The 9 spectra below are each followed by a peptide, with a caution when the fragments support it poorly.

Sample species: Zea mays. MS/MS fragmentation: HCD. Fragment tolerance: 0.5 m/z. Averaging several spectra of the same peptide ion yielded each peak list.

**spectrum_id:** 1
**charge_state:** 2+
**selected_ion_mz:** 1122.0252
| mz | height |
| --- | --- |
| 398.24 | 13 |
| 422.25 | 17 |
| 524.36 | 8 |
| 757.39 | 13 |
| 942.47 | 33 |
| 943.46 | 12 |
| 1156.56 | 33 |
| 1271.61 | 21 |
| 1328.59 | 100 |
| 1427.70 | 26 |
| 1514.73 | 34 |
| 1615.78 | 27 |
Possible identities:
1. VAVVQMTSVGDVDANYATC(+57.02)SR	90%
Modified residues: carbamidomethylation on C19 | Matched intensity: 94% | Backbone bonds with an ion: 9 of 20
Peaks accounted for: 422.25: y3, 757.39: y6, 942.47: y8, 1156.56: y10, 1271.61: y11, 1328.59: y12, 1427.70: y13, 1514.73: y14, 1615.78: y15, 943.46: y8 M+1

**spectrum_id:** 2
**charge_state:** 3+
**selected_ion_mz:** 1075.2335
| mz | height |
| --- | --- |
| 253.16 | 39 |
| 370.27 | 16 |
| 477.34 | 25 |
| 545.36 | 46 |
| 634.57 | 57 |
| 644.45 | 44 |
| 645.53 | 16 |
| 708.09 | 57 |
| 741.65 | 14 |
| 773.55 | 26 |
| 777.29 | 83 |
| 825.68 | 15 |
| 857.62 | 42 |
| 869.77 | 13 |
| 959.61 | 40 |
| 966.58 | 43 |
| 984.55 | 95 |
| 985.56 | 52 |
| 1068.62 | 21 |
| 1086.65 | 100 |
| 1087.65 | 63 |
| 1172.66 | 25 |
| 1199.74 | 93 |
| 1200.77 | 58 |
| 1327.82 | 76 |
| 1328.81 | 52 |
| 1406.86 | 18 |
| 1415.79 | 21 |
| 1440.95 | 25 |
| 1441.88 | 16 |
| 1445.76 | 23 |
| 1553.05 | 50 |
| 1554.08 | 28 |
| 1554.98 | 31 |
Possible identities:
1. VGGIHANSTFPADFIAANLQIQTNVVDAALR	90%
Modified residues: none | Matched intensity: 69% | Backbone bonds with an ion: 11 of 30
Peaks accounted for: 545.36: y5, 644.45: y6, 857.62: y8, 1086.65: y10, 1199.74: y11, 1327.82: y12, 1440.95: y13, 1554.98: y14, 984.55: b10, 634.57: b13^2, 708.09: b14^2, 1068.62: y10-18, 966.58: b10-18 or y27^3, 645.53: y6 M+1, 985.56: b10 M+1, 1087.65: y10 M+1, 1200.77: y11 M+1, 1328.81: y12 M+1, 1441.88: y13 M+1

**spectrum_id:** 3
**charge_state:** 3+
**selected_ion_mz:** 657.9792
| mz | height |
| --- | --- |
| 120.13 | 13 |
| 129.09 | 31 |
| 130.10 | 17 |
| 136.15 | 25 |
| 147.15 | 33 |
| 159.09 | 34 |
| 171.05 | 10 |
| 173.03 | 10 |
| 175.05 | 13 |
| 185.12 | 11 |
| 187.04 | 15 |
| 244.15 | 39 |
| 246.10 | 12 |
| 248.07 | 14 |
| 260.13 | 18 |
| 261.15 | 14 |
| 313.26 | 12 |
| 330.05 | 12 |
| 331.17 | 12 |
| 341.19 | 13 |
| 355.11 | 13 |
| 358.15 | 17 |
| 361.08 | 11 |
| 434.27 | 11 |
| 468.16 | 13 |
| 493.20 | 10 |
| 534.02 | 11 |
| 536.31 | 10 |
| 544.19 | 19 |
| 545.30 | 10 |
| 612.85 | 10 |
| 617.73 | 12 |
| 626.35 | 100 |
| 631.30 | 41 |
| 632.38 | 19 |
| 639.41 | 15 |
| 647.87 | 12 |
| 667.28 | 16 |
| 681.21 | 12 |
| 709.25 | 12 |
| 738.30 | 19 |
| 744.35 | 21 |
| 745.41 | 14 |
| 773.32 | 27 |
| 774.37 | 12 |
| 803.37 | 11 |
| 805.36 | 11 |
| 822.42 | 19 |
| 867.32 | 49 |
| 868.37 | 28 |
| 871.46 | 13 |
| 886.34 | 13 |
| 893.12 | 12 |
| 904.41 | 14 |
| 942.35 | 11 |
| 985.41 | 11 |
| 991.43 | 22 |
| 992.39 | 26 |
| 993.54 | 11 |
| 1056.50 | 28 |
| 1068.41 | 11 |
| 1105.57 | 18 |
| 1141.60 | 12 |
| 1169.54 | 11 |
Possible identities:
1. SVGSHAQAEISC(+57.02)LSWN(+0.98)PK	55%
2. SVGSHAQ(+0.98)AEISC(+57.02)LSWNPK	45%
The peaks do not settle the modification site.
Peaks accounted for for the leading candidate: 147.15: y1, 745.41: y6, 992.39: y8, 1105.57: y9, 617.73: y10^2, 187.04: b2, 468.16: b5, 667.28: b7, 738.30: b8, 867.32: b9, 434.27: b9^2, 129.09: y1-18, 341.19: y3-18, 904.41: b17-18^2, 244.15: y2 or b3, 159.09: imm W, 868.37: b9 M+1, 993.54: y8 M+1

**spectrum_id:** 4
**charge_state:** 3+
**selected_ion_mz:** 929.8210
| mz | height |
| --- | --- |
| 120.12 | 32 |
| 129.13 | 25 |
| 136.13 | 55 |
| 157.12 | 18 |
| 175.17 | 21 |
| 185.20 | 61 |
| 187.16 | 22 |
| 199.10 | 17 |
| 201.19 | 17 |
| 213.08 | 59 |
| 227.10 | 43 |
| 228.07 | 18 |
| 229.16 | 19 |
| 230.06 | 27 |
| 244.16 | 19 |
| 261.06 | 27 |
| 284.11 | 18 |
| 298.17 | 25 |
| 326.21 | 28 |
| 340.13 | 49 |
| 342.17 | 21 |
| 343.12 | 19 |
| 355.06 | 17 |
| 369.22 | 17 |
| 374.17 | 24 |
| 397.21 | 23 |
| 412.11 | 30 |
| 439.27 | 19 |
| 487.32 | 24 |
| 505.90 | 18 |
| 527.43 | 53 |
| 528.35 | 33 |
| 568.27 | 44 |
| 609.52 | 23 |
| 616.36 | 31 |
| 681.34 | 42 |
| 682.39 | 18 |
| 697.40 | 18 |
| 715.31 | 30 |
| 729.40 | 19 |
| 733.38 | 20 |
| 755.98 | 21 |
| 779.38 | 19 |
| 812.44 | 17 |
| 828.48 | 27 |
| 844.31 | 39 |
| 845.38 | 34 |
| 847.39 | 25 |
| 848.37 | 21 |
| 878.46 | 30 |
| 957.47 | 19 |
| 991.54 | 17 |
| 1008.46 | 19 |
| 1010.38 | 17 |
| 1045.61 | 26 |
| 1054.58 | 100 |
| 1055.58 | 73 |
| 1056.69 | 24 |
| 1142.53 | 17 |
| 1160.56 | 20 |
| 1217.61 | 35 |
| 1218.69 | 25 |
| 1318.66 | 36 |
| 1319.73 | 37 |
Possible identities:
1. VILAANDM(+15.99)PSINDVTYPELVEIINK	99%
Modified residues: oxidation on M8 | Matched intensity: 51% | Backbone bonds with an ion: 15 of 24
Peaks accounted for: 261.06: y2, 374.17: y3, 487.32: y4, 616.36: y5, 715.31: y6, 828.48: y7, 957.47: y8, 1054.58: y9, 1217.61: y10, 609.52: y10^2, 1318.66: y11, 1160.56: y20^2, 213.08: b2, 326.21: b3, 397.21: b4, 199.10: b4^2, 844.31: b8, 129.13: y1-18, 1010.38: b10-18, 185.20: a2, 298.17: a3, 369.22: a4, 244.16: y4^2 or y2-17, 697.40: b7 or y6-18, 136.13: imm Y, 1055.58: y9 M+1, 1218.69: y10 M+1, 1319.73: y11 M+1

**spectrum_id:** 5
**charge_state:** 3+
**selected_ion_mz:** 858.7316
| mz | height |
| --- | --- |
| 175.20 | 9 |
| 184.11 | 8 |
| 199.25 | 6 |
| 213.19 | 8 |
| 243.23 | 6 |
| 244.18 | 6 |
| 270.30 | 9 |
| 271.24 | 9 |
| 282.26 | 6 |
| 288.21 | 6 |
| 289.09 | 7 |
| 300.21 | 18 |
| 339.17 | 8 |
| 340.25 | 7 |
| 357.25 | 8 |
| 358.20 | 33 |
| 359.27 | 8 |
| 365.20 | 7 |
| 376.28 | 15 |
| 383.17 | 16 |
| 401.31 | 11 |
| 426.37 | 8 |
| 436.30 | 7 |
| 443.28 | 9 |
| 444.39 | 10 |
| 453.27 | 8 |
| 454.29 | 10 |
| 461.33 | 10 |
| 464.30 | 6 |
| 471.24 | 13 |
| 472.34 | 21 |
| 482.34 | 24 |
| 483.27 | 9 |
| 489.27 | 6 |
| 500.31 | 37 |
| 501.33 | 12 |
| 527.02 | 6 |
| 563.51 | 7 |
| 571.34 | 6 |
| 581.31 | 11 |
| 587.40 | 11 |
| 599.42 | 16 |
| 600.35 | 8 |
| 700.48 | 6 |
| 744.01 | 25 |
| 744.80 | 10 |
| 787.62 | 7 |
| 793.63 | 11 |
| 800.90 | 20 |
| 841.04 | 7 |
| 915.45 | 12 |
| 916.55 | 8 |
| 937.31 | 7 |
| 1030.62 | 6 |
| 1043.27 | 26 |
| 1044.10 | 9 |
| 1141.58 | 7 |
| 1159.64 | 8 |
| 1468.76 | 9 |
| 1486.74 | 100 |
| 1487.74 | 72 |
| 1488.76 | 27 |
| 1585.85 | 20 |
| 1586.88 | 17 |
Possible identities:
1. SSNSLPDSTVVPTEEDQ(+0.98)SLSTHSR	98%
Modified residues: deamidation on Q17 | Matched intensity: 29% | Backbone bonds with an ion: 9 of 23
Peaks accounted for: 500.31: y4, 587.40: y5, 700.48: y6, 787.62: y7, 464.30: y12^3, 800.90: y22^3, 289.09: b3, 376.28: b4, 489.27: b5, 244.18: y2-18, 482.34: y4-18, 358.20: b4-18, 471.24: b5-18, 472.34: b5-17, 461.33: a5, 175.20: y1 or b2, 483.27: y4-18 M+1, 501.33: y4 M+1

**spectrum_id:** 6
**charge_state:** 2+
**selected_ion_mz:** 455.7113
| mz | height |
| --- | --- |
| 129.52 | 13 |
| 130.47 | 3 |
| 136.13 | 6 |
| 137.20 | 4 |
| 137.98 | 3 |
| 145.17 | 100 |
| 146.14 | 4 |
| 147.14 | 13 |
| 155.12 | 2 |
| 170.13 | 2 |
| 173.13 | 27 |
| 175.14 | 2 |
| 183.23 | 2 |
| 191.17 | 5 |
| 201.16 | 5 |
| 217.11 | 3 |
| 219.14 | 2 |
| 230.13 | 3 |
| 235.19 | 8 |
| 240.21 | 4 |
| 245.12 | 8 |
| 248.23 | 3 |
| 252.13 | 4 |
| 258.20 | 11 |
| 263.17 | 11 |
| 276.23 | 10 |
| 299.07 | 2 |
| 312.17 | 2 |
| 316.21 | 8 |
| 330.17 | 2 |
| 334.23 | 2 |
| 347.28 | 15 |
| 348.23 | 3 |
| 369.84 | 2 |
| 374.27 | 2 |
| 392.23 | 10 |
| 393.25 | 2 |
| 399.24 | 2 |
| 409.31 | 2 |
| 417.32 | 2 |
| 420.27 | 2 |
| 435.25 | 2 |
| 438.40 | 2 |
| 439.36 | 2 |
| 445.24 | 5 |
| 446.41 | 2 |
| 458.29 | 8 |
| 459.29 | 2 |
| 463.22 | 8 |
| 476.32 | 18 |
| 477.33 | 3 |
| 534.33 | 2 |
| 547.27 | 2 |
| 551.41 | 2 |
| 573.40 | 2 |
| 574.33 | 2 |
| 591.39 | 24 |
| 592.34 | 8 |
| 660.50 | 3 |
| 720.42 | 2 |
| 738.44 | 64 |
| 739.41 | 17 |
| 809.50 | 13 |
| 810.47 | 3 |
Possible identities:
1. TAFDEAEK	99%
Modified residues: none | Matched intensity: 68% | Backbone bonds with an ion: 7 of 7
Peaks accounted for: 147.14: y1, 276.23: y2, 347.28: y3, 476.32: y4, 591.39: y5, 738.44: y6, 369.84: y6^2, 809.50: y7, 173.13: b2, 435.25: b4, 258.20: y2-18, 330.17: y3-17, 458.29: y4-18, 574.33: y5-17, 720.42: y6-18, 417.32: b4-18, 145.17: a2, 477.33: y4 M+1, 592.34: y5 M+1, 739.41: y6 M+1, 810.47: y7 M+1

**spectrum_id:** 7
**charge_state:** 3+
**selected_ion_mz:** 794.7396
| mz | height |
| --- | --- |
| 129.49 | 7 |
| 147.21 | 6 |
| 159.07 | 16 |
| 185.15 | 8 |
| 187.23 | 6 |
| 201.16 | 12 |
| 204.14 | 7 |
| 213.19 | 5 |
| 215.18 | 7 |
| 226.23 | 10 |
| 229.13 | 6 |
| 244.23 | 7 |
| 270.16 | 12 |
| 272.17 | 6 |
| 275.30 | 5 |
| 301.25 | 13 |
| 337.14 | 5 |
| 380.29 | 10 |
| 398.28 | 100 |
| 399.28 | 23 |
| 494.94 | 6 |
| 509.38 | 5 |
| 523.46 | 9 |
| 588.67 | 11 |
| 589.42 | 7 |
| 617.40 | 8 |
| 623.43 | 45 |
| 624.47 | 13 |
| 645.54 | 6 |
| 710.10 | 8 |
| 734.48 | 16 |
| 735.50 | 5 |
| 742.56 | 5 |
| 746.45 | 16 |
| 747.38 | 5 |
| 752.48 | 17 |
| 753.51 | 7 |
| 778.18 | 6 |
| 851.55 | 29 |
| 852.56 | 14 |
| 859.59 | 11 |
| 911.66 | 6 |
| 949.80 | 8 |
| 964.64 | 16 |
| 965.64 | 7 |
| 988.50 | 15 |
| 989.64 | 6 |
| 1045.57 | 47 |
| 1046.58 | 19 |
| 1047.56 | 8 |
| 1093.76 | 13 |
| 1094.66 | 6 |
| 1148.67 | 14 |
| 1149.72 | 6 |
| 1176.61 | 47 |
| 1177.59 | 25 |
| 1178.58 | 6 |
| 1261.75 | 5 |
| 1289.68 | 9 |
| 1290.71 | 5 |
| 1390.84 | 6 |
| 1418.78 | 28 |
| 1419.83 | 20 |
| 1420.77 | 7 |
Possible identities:
1. RSMLEELEGMLEIVEPQPPGK	99%
Modified residues: none | Matched intensity: 80% | Backbone bonds with an ion: 16 of 20
Peaks accounted for: 147.21: y1, 204.14: y2, 301.25: y3, 398.28: y4, 623.43: y6, 752.48: y7, 851.55: y8, 964.64: y9, 1093.76: y10, 244.23: b2, 617.40: b5, 746.45: b6, 859.59: b7, 988.50: b8, 494.94: b8^2, 1045.57: b9, 523.46: b9^2, 1176.61: b10, 588.67: b10^2, 1289.68: b11, 645.54: b11^2, 1418.78: b12, 710.10: b12^2, 187.23: y2-17, 380.29: y4-18, 509.38: y5-17, 734.48: y7-18, 226.23: b2-18, 1148.67: a10, 399.28: y4 M+1, 624.47: y6 M+1, 747.38: b6 M+1, 852.56: y8 M+1, 965.64: y9 M+1, 989.64: b8 M+1, 1046.58: b9 M+1, 1094.66: y10 M+1, 1177.59: b10 M+1, 1290.71: b11 M+1, 1419.83: b12 M+1

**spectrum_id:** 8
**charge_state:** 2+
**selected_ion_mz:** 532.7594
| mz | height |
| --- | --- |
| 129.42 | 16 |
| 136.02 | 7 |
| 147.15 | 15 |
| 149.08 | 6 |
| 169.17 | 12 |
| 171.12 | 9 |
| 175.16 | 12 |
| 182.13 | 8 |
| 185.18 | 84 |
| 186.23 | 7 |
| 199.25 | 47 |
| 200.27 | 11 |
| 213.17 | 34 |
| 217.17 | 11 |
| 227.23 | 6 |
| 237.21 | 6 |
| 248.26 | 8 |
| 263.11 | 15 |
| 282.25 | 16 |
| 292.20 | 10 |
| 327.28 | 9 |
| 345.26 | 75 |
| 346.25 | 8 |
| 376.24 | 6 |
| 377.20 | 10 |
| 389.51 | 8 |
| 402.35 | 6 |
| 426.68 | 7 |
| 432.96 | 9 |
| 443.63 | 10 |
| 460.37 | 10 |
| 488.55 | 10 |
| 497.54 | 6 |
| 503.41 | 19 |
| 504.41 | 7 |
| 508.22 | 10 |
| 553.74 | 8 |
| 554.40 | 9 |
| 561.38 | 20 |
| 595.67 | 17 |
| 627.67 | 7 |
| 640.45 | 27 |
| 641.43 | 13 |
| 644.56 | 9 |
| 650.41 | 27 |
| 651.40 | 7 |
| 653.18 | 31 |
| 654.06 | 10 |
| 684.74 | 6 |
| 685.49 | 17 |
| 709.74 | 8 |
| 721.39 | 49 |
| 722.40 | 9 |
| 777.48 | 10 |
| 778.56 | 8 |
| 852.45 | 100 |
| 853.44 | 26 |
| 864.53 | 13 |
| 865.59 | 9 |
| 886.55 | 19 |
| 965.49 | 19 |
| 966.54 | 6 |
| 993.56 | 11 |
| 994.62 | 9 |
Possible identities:
1. VLMC(+57.02)TDPTK	99%
Modified residues: carbamidomethylation on C4 | Matched intensity: 45% | Backbone bonds with an ion: 8 of 8 | Taxon: Zea mays
Peaks accounted for: 147.15: y1, 248.26: y2, 345.26: y3, 460.37: y4, 561.38: y5, 721.39: y6, 852.45: y7, 426.68: y7^2, 965.49: y8, 213.17: b2, 327.28: y3-18, 185.18: a2, 722.40: y6 M+1, 853.44: y7 M+1, 966.54: y8 M+1

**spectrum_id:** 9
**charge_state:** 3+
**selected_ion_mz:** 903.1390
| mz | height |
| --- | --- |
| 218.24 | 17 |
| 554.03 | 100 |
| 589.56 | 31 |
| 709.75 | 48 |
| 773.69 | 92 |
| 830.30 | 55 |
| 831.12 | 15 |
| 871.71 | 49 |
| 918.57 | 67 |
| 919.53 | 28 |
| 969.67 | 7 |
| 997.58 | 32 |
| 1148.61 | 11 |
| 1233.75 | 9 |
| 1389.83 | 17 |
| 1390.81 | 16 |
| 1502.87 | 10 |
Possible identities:
1. RLVAYHEAGHALVGALMPEYDPVAK	90%
Modified residues: none | Matched intensity: 82% | Backbone bonds with an ion: 9 of 24
Peaks accounted for: 218.24: y2, 918.57: y8, 1233.75: y11, 1389.83: y13, 1502.87: y14, 997.58: b9, 709.75: b13^2, 773.69: b15^2, 830.30: b16^2, 554.03: b16^3, 969.67: a9, 919.53: y8 M+1, 1390.81: y13 M+1